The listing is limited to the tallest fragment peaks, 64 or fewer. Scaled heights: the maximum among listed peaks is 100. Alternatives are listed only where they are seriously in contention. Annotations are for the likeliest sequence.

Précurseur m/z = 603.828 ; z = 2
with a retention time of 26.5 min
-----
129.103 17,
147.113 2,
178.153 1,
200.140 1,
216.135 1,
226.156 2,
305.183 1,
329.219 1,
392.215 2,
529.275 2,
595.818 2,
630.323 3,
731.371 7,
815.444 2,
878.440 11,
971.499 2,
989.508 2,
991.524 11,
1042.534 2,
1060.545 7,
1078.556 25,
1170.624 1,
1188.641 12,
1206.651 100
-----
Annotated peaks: 147.113 -> y1+ +K, 305.183 -> y3+ +SA, 392.215 -> y4+ +S, 529.275 -> y5+ +H, 630.323 -> y6+ +T, 731.371 -> y7+ +T, 878.440 -> y8+ +F, 991.524 -> y9+ +L, 1078.556 -> y10+ +S, 216.135 -> b2+ +KS, 329.219 -> b3+ +L, 815.444 -> b7+, 989.508 -> b9+ +SS, 1060.545 -> b10+ +A, 129.103 -> y1-H2O+, 200.140 -> y2-H2O+, 971.499 -> b9-H2O+, 1042.534 -> b10-H2O+, 1206.651 -> p+
Suggested sequence: KSLFTTHSSAK
Probability: 99%
PTMs: none
Molecular formula: C53H87N15O17
Explained intensity: 91%
Bond coverage: 10 of 10
Source protein: Replication termination factor 2 (RTF2, Q9BY42)
Residues: 279-289
Observed mass: 1205.641 Da
Order not fixed by the main ion series: none

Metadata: In terms of species, the sample is from Homo sapiens. Sample details: strain: ECN90 beta-cell line; material: pancreatic beta cells; treatment: interferon-alpha; fraction: even HPLC fractions pool. A protease was not used on the sample before the peptides were measured. Tandem mass spectra were obtained on Q Exactive HF.